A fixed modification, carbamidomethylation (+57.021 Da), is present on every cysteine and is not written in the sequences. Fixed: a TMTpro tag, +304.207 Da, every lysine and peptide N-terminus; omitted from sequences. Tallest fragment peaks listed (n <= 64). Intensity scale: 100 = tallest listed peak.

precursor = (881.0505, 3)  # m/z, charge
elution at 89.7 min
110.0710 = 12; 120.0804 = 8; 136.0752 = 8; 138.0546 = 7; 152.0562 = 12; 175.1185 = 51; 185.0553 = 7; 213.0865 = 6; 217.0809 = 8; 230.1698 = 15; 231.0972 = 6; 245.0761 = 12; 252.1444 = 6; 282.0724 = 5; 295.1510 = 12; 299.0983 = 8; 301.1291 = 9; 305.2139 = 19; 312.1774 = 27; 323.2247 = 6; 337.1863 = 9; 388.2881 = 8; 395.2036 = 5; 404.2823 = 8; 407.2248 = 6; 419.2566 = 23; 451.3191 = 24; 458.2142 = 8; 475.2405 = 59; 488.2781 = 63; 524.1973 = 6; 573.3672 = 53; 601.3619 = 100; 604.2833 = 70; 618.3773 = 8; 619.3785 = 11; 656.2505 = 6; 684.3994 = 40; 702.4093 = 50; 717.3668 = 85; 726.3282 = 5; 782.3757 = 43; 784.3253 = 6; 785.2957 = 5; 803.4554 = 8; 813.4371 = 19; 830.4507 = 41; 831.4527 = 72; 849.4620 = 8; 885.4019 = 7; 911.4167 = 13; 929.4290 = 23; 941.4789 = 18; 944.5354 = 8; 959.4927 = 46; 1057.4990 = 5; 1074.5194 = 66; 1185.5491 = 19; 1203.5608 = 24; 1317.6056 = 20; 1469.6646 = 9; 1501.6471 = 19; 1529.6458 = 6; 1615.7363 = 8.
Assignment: NS[+79.9663]ITEIS[+79.9663]DNEDELLEYHR (confidence 98%)
Molecular formula: C99[13C]7H168N26[15N]2O46P2
Monoisotopic mass: 2640.1318 Da
Precursor mass error: -0.8 ppm
Intensity explained: 75%
Bond coverage: 12 of 17
Protein: Pleckstrin homology-like domain family B member 1 (Phldb1, Q6PDH0)
Protein's organism: Mus musculus
Neutral mass: 2640.130 Da
Assigned peaks: 110.0710 imm H, 136.0752 imm Y, 175.1185 y1, 213.0865 int(TE-18), 217.0809 int(ED-28), 231.0972 int(TE), 245.0761 int(ED), 295.1510 y2-17, 301.1291 int(YH), 305.2139 cleaved tag, 312.1774 y2, 419.2566 b1, 458.2142 y3-17, 475.2405 y3, 488.2781 b2-98, 601.3619 b3-98, 604.2833 y4, 702.4093 b4-98, 717.3668 y5, 782.3757 b4-18, 830.4507 y6, 831.4527 b5-98, 911.4167 b5-18, 929.4290 b5, 941.4789 y7-18, 944.5354 b6-98, 959.4927 y7, 1057.4990 y8-17, 1074.5194 y8, 1185.5491 y9-18, 1203.5608 y9, 1317.6056 y10, 1501.6471 y12-98

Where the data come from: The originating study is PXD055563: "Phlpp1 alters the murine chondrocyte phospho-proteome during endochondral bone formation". Biological source: Mus musculus. The digesting enzyme was trypsin. The measurements were made on Orbitrap Fusion Lumos.